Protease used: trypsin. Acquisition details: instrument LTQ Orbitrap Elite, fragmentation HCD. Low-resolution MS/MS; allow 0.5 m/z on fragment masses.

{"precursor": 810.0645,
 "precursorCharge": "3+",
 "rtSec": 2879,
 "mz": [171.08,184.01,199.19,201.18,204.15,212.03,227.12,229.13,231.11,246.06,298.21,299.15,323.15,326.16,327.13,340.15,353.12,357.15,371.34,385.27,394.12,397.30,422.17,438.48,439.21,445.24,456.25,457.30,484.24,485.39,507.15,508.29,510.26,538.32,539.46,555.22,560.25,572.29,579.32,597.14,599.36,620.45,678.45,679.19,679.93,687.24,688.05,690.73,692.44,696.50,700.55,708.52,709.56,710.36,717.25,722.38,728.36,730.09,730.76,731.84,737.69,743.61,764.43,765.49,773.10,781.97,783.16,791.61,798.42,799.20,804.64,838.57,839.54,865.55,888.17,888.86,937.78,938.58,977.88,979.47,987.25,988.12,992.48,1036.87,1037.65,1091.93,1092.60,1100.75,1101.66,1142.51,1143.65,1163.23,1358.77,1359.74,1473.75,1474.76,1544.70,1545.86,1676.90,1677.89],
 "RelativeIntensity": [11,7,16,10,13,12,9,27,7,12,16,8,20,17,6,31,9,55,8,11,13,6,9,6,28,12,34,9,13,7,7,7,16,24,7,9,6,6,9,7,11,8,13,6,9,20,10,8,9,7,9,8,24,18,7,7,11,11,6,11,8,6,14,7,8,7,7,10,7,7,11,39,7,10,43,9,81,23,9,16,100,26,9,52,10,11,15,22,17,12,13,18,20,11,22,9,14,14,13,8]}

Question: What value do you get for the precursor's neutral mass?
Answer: Applying (m/z − 1.00728) × 3 yields 2427.172 Da.

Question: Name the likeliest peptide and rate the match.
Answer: NNQVVVVMADSEYNTFGDLKGK - very high, 99%

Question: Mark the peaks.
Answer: [(987.25, "y(18)++"), (937.78, "y(17)++"), (357.15, "b(3)"), (1036.87, "y(19)++"), (888.17, "y(16)++"), (838.57, "y(15)++"), (456.25, "b(4)"), (340.15, "b(3)-NH3"), (439.21, "b(4)-NH3"), (229.13, "b(2)"), (538.32, "b(5)-NH3"), (1100.75, "y(20)++"), (1473.75, "y(13)"), (1358.77, "y(12)"), (979.47, "y(9)"), (1544.70, "y(14)"), (1545.86, "y(14) 13C"), (764.43, "y(7)"), (204.15, "y(2)"), (1142.51, "y(10)"), (445.24, "y(4)"), (1359.74, "y(12) 13C"), (599.36, "y(6)-H2O"), (201.18, "a(2)"), (865.55, "y(8)"), (579.32, "b(11)++"), (679.93, "y(12)++"), (992.48, "b(18)++"), (555.22, "b(5)"), (457.30, "b(4) 13C"), (1474.76, "y(13) 13C"), (737.69, "y(13)++"), (773.10, "y(14)++"), (765.49, "y(7) 13C"), (539.46, "b(5)-NH3 13C"), (560.25, "y(5)"), (572.29, "y(10)++")]